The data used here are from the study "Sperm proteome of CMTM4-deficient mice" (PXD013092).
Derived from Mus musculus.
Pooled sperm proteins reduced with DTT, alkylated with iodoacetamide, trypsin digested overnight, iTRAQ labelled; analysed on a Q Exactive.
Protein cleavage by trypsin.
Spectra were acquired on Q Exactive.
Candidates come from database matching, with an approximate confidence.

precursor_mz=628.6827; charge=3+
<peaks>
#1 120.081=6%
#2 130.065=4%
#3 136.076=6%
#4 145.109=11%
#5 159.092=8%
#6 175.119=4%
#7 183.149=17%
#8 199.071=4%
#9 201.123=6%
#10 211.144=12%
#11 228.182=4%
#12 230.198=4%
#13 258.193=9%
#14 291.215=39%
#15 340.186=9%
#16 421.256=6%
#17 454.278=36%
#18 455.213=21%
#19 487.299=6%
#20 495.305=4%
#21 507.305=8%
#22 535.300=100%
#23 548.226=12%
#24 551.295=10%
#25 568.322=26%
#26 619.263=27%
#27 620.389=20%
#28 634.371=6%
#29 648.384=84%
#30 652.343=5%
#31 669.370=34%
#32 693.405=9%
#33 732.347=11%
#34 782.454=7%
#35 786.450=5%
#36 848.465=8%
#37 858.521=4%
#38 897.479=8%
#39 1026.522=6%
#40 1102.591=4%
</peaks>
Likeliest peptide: [iTRAQ4plex]-IYNIPLEDLTNYK[iTRAQ4plex]
ID confidence: 99%
Modified residues: an iTRAQ 4-plex tag on the N-terminus and an iTRAQ 4-plex tag on K13 | Explained intensity: 80% | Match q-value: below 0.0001 | Protein: Stabilizer of axonemal microtubules 1 (Saxo1, B1AXP3) | Protein's organism: Mus musculus
Assigned peaks:
291.215 → y1
454.278 → y2
568.322 → y3
669.370 → y4
782.454 → y5
897.479 → y6
1026.522 → y7
258.193 → b1
421.256 → b2
535.300 → b3
648.384 → b4
858.521 → b6
1102.591 → b8
551.295 → y3-NH3
652.343 → y4-NH3
230.198 → a1
507.305 → a3
620.389 → a4
183.149 → IP-CO internal
211.144 → IP internal
340.186 → PLE internal
455.213 → PLED internal
136.076 → imm(Y)
145.109 → cleaved tag